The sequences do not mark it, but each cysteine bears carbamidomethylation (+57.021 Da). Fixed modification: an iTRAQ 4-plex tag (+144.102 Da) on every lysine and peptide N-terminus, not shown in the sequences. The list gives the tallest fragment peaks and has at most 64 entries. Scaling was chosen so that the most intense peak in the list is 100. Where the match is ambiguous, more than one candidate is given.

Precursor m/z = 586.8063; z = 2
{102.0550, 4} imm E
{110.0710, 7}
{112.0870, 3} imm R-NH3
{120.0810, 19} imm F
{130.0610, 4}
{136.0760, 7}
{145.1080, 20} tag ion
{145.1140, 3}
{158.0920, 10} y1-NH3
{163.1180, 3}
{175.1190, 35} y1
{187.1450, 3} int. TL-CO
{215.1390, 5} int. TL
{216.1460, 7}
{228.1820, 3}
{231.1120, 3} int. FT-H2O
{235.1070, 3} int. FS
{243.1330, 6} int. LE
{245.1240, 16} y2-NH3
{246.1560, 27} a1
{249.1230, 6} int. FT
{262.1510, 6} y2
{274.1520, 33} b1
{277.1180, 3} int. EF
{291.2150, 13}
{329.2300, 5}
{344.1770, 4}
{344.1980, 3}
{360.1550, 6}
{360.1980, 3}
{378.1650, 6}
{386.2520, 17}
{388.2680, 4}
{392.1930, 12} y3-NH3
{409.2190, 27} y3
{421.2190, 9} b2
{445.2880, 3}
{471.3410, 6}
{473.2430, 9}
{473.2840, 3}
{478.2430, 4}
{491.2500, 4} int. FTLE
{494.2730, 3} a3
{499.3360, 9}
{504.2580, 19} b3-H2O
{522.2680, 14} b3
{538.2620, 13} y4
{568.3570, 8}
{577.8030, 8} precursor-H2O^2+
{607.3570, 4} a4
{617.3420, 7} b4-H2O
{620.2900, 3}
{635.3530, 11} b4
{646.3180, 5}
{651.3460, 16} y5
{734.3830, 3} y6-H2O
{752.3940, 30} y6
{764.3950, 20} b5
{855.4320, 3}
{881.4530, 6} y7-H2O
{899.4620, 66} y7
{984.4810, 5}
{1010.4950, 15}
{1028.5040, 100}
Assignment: EFTLEFSR
Assignment confidence: secure
Modified residues: only the fixed ones | Elemental formula: C51[13C]3H81N12[15N]O16 | Precursor mass error: -1.3 ppm | Stretches of unproven order: none

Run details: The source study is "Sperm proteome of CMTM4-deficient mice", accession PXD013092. Organism(s): Mus musculus. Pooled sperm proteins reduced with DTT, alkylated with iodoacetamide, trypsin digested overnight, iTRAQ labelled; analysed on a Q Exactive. Sample conditions: material: sperm; itraq mix: Cmtm4 knockout and wild type. Proteins were subjected to digestion with trypsin. Measurements were performed with Q Exactive as the instrument.